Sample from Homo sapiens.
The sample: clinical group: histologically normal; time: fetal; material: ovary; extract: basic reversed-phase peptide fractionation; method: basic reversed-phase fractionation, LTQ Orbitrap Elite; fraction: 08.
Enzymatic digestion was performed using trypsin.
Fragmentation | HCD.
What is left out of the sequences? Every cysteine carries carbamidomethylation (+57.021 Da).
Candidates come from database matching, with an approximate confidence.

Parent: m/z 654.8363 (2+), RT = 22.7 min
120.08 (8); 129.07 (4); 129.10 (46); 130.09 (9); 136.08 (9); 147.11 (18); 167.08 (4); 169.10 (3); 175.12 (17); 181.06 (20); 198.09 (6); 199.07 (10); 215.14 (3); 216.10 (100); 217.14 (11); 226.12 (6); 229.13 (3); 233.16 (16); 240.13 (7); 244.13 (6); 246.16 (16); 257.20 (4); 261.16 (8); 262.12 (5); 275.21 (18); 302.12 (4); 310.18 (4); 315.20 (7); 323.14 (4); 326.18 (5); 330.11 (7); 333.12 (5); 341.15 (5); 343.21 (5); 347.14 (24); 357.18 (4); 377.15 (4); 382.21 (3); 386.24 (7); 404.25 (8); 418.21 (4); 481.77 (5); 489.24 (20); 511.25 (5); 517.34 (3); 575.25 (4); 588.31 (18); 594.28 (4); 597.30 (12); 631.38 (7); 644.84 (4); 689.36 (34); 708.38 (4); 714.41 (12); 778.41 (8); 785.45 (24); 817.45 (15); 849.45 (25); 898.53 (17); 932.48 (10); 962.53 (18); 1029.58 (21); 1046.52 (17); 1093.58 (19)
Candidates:
1) SQMLAM[+15.9949]NIEKK (firm, 99%)
PTMs: oxidation on M6 | Intensity explained: 56% | Bond coverage: 9 of 10 | Protein's organism: Homo sapiens | Measured neutral mass: 1307.658 Da
Labelled peaks: y1-H2O+ at 129.10; y1-NH3+ at 130.09; y1+ at 147.11; b2-H2O+ at 198.09; b2-NH3+ at 199.07; b2+ at 216.10; y2-H2O+ at 257.20; y2+ at 275.21; b3-NH3+ at 330.11; int(AM[+15.9949]N) at 333.12; b3+ at 347.14; int(NIE) at 357.18; y3-H2O+ at 386.24; y3+ at 404.25; y8++ at 481.77; y4+ at 517.34; y5+ at 631.38; y6-CH4SO+ at 714.41; y6+ at 778.41; y7-CH4SO+ at 785.45; y7+ at 849.45; y8-CH4SO+ at 898.53; y8+ at 962.53; y9-CH4SO+ at 1029.58; y9+ at 1093.58